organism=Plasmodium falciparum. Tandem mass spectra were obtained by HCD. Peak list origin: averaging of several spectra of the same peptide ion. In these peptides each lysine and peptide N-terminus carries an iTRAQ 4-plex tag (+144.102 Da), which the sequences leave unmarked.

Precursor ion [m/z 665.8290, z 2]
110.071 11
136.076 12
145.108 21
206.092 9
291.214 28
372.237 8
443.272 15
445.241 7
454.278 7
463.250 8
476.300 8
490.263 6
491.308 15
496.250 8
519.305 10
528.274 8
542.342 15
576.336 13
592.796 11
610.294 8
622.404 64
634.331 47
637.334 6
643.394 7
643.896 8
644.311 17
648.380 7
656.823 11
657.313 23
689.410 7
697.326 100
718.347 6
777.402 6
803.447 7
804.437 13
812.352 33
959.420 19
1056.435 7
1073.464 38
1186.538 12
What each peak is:
- 136.076: imm. Y
- 145.108: tag ion
- 372.237: b2+
- 491.308: a3+
- 496.250: y4+
- 519.305: b3+
- 610.294: y5+
- 634.331: b4+
- 656.823: precursor-H2O++
- 657.313: precursor-NH3++
- 697.326: y6+
- 812.352: y7+
- 959.420: y8+
- 1056.435: y9-NH3+
- 1073.464: y9+
Top hit: INFDSNSAYR (0.99)
Modifications: only the fixed ones
Chemical formula: C55[13C]3H87N16[15N]O19
Calculated mass: 1329.6435 Da
Bonds covered: 6 of 9
Stretches of unproven order: S7-R10